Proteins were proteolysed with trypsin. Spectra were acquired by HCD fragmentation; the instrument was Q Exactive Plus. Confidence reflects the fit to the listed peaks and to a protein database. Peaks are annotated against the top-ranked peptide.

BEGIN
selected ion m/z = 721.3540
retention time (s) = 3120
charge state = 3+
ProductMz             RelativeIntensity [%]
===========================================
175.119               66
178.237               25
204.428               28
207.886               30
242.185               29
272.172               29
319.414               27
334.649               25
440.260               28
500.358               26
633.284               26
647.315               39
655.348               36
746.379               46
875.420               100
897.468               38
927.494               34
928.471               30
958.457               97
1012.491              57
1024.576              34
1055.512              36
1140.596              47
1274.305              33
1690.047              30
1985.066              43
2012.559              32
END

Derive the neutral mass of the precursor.
Evaluating 3 × (m/z − 1.00728) gives 2161.040 Da.

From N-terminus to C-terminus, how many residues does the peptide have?
Residue count: 17.

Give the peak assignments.
175.119	y_1 +R
647.315	y_5
746.379	y_6 +V
875.420	y_7 +E
633.284	y_10++ +DKM[Oxidation]
655.348	b_5
897.468	b_7 +LE
1012.491	b_8 +D
1140.596	b_9 +K
958.457	y_8-CH4SO

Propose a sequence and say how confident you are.
* RLQQELEDKM[Oxidation]EVEQQSR 0.99